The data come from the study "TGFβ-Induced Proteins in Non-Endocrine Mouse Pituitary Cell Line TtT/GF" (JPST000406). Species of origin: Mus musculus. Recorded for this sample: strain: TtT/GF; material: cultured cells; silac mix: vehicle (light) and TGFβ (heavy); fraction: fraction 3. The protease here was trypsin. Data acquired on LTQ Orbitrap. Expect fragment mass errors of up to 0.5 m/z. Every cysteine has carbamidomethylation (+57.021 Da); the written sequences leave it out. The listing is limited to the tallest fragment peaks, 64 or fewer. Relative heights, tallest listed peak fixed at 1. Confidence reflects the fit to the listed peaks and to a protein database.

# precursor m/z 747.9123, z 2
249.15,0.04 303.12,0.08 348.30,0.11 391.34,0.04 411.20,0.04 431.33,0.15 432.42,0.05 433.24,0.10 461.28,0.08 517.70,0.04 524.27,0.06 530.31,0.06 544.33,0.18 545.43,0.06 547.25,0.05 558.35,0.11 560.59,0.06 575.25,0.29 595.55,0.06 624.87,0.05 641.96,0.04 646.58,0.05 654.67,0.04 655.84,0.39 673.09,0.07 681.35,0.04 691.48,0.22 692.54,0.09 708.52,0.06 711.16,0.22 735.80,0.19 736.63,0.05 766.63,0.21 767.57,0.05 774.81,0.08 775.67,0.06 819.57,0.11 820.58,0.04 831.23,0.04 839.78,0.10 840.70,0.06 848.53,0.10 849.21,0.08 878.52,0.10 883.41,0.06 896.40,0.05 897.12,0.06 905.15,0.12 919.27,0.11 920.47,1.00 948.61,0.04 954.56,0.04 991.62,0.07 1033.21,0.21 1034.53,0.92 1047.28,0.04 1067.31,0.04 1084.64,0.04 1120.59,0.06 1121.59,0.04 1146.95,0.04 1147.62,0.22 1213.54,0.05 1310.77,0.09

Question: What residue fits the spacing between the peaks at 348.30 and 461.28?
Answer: Between the peaks lies a gap of 112.98, matching leucine or isoleucine (L/I), for which the residue mass is 113.08.

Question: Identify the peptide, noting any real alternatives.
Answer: LAYINPDLALEEK[+6.0201] - 99%

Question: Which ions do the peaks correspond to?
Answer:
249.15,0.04 [?] 303.12,0.08 [?] 348.30,0.11 [b3] 391.34,0.04 [?] 411.20,0.04 [y3] 431.33,0.15 [?] 432.42,0.05 [?] 433.24,0.10 [a4] 461.28,0.08 [b4] 517.70,0.04 [?] 524.27,0.06 [y4] 530.31,0.06 [?] 544.33,0.18 [?] 545.43,0.06 [?] 547.25,0.05 [a5] 558.35,0.11 [b5-NH3] 560.59,0.06 [?] 575.25,0.29 [b5] 595.55,0.06 [?] 624.87,0.05 [?] 641.96,0.04 [?] 646.58,0.05 [?] 654.67,0.04 [?] 655.84,0.39 [y11²⁺] 673.09,0.07 [?] 681.35,0.04 [?] 691.48,0.22 [y12²⁺ or y6-NH3] 692.54,0.09 [?] 708.52,0.06 [y6] 711.16,0.22 [?] 735.80,0.19 [?] 736.63,0.05 [?] 766.63,0.21 [?] 767.57,0.05 [?] 774.81,0.08 [?] 775.67,0.06 [?] 819.57,0.11 [?] 820.58,0.04 [?] 831.23,0.04 [?] 839.78,0.10 [?] 840.70,0.06 [?] 848.53,0.10 [?] 849.21,0.08 [?] 878.52,0.10 [?] 883.41,0.06 [b8-NH3] 896.40,0.05 [?] 897.12,0.06 [?] 905.15,0.12 [?] 919.27,0.11 [?] 920.47,1.00 [y8] 948.61,0.04 [?] 954.56,0.04 [b9-NH3] 991.62,0.07 [?] 1033.21,0.21 [?] 1034.53,0.92 [y9] 1047.28,0.04 [?] 1067.31,0.04 [?] 1084.64,0.04 [b10] 1120.59,0.06 [?] 1121.59,0.04 [?] 1146.95,0.04 [?] 1147.62,0.22 [y10] 1213.54,0.05 [b11] 1310.77,0.09 [y11]